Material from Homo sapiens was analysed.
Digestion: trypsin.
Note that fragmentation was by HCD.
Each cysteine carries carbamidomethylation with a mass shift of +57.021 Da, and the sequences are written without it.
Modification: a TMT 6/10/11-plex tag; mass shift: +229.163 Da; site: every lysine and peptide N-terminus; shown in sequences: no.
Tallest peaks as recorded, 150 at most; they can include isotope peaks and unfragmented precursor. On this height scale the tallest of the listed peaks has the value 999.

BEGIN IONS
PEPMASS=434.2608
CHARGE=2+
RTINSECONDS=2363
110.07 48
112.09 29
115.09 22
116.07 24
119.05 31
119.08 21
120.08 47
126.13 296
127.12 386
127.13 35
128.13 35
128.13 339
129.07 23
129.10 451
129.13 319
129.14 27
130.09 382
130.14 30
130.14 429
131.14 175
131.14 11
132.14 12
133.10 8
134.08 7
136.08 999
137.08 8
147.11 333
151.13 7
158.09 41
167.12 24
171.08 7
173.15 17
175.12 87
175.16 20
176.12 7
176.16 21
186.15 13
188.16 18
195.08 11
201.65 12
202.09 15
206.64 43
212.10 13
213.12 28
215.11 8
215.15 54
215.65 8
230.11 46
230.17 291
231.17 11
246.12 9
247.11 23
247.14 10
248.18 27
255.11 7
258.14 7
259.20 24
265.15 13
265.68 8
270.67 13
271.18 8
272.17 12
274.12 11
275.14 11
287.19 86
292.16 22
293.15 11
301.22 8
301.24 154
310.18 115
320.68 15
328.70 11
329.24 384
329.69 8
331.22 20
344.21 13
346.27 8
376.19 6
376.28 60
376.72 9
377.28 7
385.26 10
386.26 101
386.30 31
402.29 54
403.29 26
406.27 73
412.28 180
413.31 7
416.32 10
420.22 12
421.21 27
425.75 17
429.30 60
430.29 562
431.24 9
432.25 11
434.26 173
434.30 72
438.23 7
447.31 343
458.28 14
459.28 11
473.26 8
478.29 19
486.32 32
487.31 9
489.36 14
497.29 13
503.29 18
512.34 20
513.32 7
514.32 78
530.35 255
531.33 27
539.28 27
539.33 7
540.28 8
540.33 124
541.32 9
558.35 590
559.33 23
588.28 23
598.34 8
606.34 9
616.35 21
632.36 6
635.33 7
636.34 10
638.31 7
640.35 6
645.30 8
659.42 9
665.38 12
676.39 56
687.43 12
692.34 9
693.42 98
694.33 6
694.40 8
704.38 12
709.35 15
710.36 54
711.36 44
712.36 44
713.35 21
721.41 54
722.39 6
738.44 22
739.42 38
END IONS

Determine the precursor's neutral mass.
Applying (m/z − 1.00728) × 2 yields 866.507 Da.

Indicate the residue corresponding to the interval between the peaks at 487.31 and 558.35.
Delta = 71.04; match: alanine (A) (residue mass 71.04).

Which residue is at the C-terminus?
Proline (P).

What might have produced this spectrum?
LSGAPPP - fairly confident, 85%

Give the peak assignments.
| m/z | ion |
|---|---|
| 116.07 | y_1+ |
| 126.13 | tag reporter |
| 127.12 | tag reporter |
| 127.13 | tag reporter |
| 128.13 | tag reporter |
| 128.13 | tag reporter |
| 129.13 | tag reporter |
| 129.14 | tag reporter |
| 130.14 | tag reporter |
| 130.14 | tag reporter |
| 131.14 | tag reporter |
| 131.14 | tag reporter |
| 132.14 | tag reporter isotope |
| 213.12 | y_2+ |
| 230.17 | cleaved tag |
| 231.17 | cleaved tag isotope |
| 292.16 | y_3-H2O+ |
| 310.18 | y_3+ |
| 402.29 | a_2+ |
| 412.28 | b_2-H2O+ |
| 425.75 | p-NH3++ |
| 430.29 | b_2+ |
| 438.23 | y_5+ |
| 487.31 | b_3+ |
| 530.35 | a_4+ |
| 540.33 | b_4-H2O+ |
| 558.35 | b_4+ |

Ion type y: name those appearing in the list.
y1, y2, y3 and y5.

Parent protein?
BLOC-1-related complex subunit 6 (BORCS6, Q96GS4), residues 227 to 233.